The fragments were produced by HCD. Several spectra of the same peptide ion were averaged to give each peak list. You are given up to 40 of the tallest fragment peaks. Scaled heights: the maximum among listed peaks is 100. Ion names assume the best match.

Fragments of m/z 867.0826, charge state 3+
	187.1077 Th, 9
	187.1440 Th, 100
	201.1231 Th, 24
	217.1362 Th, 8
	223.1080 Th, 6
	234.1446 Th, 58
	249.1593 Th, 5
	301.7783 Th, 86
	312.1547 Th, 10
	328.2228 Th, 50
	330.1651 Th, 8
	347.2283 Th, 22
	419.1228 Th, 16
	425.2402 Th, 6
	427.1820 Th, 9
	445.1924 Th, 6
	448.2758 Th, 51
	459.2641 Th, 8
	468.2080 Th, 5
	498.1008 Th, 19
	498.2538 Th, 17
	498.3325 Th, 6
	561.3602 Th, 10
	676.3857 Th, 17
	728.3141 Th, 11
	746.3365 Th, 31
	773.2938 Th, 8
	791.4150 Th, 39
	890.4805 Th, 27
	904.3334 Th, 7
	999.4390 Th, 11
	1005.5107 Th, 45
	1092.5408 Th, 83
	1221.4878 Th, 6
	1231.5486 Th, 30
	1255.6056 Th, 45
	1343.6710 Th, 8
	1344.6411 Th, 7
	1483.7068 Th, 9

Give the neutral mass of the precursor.
Mass (neutral) 2598.226 Da, computed as (m/z − 1.00728) × 3.

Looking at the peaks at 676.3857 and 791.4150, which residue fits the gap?
Measured gap 115.0293 versus residue mass 115.0269: a match to aspartate (D).

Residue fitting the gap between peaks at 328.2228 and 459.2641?
Peak-to-peak difference 131.0413; matches methionine (M), residue mass 131.0405.

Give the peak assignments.
187.1077 internal SV
187.1440 a2
201.1231 internal IS
234.1446 y2
312.1547 internal DIT-H2O
328.2228 b3
330.1651 internal DIT
347.2283 y3
419.1228 internal MGDD
445.1924 internal DDIT
448.2758 y4
459.2641 b4
561.3602 y5
676.3857 y6
746.3365 b7
791.4150 y7
890.4805 y8
999.4390 b10-H2O
1005.5107 y9
1092.5408 y10
1231.5486 b12
1255.6056 y11
1344.6411 b13
1483.7068 y13

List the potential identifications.
TLLMGDDPSSVDLYSDVDDITISK - 99%